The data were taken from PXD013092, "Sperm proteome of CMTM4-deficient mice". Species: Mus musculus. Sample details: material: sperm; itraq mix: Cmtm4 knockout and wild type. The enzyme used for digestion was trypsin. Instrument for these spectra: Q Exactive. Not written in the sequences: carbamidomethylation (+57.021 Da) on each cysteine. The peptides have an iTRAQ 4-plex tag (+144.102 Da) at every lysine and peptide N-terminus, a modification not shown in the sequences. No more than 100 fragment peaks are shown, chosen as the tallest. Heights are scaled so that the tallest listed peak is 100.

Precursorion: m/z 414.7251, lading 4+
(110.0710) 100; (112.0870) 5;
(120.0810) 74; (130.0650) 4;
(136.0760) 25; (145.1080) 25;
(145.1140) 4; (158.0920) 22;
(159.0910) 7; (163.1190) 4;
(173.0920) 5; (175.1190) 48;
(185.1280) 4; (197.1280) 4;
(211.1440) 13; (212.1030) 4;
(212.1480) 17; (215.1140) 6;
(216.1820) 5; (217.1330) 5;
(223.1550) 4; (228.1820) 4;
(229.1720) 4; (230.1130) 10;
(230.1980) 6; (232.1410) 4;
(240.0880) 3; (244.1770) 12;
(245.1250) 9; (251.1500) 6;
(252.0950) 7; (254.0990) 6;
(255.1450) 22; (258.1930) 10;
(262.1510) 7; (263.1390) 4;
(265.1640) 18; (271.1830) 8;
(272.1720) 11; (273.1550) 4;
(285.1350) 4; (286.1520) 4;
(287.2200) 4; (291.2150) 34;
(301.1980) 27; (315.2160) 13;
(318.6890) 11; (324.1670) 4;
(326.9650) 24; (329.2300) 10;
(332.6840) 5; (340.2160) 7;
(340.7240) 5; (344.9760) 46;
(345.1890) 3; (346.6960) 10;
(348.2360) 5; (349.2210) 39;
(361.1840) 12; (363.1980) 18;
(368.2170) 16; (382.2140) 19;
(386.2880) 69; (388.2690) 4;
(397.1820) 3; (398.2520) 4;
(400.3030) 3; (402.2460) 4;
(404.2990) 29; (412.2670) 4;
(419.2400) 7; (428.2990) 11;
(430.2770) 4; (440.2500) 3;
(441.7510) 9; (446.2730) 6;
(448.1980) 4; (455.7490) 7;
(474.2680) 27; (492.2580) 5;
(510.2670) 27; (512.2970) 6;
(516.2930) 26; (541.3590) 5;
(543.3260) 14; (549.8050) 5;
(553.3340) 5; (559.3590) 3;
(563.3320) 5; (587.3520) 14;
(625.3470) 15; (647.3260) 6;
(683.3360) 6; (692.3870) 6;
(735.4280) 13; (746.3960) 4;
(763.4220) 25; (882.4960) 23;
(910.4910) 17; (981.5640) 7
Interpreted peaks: [(175.1190, "y1 +R"), (262.1510, "y2 +S"), (363.1980, "y3 +T"), (510.2670, "y4 +F"), (647.3260, "y5 +H"), (324.1670, "y5++"), (746.3960, "y6 +V"), (258.1930, "b1 +I"), (265.1640, "b3++ +RD"), (692.3870, "b4 +Y"), (346.6960, "b4++"), (763.4220, "b5 +A"), (382.2140, "b5++"), (910.4910, "b6 +F"), (455.7490, "b6++"), (158.0920, "y1-NH3"), (245.1250, "y2-NH3"), (345.1890, "y3-H2O"), (492.2580, "y4-H2O"), (512.2970, "b3-NH3"), (230.1980, "a1"), (735.4280, "a5"), (882.4960, "a6"), (110.0710, "imm(H)"), (112.0870, "imm(R-NH3)"), (120.0810, "imm(F)"), (136.0760, "imm(Y)"), (145.1080, "intact tag")]
Putative peptide: IRDYAFVHFTSR 0.99
Modifications: only the fixed ones; Calculated monoisotopic mass: 1654.8702 Da; Share of listed intensity explained: 42%; Bond coverage: 10 of 11; Protein: RNA-binding protein 47 (Rbm47, Q91WT8); Residues: 280-291; Observed mass: 1654.871 Da; Order taken from the database: R2-D3